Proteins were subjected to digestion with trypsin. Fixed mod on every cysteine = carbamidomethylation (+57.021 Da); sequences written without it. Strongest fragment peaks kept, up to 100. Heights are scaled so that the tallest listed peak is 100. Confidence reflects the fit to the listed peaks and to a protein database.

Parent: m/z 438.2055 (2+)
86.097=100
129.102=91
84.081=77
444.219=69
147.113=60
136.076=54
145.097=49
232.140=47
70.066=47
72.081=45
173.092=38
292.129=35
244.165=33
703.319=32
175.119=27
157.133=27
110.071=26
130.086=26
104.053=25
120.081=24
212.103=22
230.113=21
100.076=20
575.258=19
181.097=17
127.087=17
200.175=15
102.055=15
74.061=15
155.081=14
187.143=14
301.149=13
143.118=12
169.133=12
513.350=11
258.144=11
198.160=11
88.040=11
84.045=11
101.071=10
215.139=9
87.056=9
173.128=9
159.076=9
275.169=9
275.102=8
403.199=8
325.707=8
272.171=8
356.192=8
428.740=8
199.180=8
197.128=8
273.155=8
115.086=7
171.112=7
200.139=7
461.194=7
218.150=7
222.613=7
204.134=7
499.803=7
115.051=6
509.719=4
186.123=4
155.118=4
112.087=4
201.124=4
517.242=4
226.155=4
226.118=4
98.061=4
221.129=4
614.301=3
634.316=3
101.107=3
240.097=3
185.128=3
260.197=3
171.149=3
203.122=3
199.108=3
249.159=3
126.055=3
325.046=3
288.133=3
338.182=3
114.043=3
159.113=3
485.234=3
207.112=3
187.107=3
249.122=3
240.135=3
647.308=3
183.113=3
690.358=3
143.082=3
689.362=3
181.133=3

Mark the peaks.
70.066 → Imm-P
74.061 → Imm-T
88.040 → Imm-D
104.053 → Imm-M
112.087 → Imm-R-NH3
145.097 → a2
155.081 → b2-H2O
173.092 → b2
175.119 → y1
212.103 → b3-H2O
222.613 → y4++
230.113 → b3
232.140 → y2
273.155 → a4
288.133 → y5++
301.149 → b4
444.219 → y4
575.258 → y5
703.319 → y7

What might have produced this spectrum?
ATGAMPDGR - secure, 98%

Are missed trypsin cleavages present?
Missed sites: 0.

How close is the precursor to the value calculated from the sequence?
We calculate m/z 438.2056, so the error is -0.3 ppm.

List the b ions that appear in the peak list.
b2, b3 and b4.

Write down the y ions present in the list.
y1, y2, y4, y5 and y7.